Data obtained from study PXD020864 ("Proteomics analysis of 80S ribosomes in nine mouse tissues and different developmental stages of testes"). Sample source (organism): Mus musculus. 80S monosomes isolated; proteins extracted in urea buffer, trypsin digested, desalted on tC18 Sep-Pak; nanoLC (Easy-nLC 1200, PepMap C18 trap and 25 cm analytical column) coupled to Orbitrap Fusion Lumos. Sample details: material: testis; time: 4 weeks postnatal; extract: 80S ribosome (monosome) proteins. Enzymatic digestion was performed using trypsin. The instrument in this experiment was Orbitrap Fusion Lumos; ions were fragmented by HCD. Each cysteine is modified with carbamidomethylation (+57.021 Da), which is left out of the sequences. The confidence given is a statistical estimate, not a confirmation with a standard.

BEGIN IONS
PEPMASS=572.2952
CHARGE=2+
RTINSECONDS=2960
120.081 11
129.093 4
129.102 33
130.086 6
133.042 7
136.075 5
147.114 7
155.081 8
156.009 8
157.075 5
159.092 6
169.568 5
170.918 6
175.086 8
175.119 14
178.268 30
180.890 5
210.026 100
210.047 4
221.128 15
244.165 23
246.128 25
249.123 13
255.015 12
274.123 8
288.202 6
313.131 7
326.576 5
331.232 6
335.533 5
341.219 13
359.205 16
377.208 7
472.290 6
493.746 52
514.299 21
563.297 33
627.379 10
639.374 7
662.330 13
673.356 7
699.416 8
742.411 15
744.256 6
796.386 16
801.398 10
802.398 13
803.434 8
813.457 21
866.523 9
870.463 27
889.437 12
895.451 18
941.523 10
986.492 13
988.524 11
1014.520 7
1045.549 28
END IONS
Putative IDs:
1. CLQDLPLER 99%
Mods: only the fixed ones
Calculated monoisotopic mass: 1142.5754 Da
Share of listed intensity explained: 19%
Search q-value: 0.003
Protein: Disintegrin and metalloproteinase domain-containing protein 5 (Adam5, Q3TTE0)
Species: Mus musculus
Observed mass: 1142.576 Da
Annotated peaks:
mz,ion
133.042,a1
175.119,y1
246.128,a2
274.123,b2
514.299,y4
563.297,prec-H2O^2+
627.379,y5
742.411,y6
870.463,y7